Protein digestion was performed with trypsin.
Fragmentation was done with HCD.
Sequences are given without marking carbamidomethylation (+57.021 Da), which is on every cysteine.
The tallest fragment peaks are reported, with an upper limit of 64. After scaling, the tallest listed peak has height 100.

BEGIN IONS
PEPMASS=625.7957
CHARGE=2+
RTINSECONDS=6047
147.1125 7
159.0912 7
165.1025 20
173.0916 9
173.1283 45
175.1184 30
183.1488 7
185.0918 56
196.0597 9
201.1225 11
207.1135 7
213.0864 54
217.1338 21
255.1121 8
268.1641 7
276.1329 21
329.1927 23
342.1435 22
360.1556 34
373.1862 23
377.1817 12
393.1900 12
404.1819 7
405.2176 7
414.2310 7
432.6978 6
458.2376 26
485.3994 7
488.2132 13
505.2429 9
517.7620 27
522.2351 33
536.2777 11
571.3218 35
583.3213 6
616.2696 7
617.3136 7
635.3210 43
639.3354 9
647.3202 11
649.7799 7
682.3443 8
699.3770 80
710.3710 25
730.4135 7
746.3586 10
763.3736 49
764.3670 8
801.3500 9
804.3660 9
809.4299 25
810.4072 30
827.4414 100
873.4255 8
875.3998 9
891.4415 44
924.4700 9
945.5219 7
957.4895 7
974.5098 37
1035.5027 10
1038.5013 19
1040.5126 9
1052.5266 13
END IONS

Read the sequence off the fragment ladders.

The precursor ion at m/z 625.7957 carries charge 2+, so its neutral mass is 1249.577 Da.

Series: y; read from: C-terminus; start: water plus a proton (19.018):
y1 175.1184: +156.1006 = R
y3 393.1900: +218.0716 = maybe A + M(+15.99), or M + S; order not shown
y4 522.2351: +129.0451 = E
y5 635.3210: +113.0859 = L/I
y6 763.3736: +128.0526 = Q
y7 891.4415: +128.0679 = Q
y8 1038.5013: +147.0598 = F
Remainder from the last y ion to MH+: 212.08 = maybe D + P; order not shown

b-ion series, N-terminus onward, starting at 1.007 (a proton):
b2 213.0864: +212.0791 = maybe D + P; order not shown
b3 360.1556: +147.0692 = F
b4 488.2132: +128.0576 = Q
b5 616.2696: +128.0564 = Q

Partial sequence: [212.0791]FQQLE[218.0716]R. L = Leu or Ile.

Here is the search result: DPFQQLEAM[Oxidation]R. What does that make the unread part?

The gap of 212.0791 is DP, calculated 212.080.
The gap of 218.0716 is AM[Oxidation], calculated 218.073.
Whole peptide: calculated 1249.576 Da, measured 1249.577.

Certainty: confident, 99%
Fragment annotation: y(1) (175.1184); a(2) (185.0918); b(2) (213.0864); y(3)-CH4SO (329.1927); b(3)-H2O (342.1435); b(3) (360.1556); y(6)-H2O(2+) (373.1862); y(3) (393.1900); y(4)-CH4SO (458.2376); b(4) (488.2132); y(4) (522.2351); y(5)-CH4SO (571.3218); b(5) (616.2696); y(5)-H2O (617.3136); y(5) (635.3210); y(6)-CH4SO (699.3770); y(6) (763.3736); y(7)-H2O (873.4255); y(7) (891.4415); y(8)-CH4SO (974.5098); y(8) (1038.5013)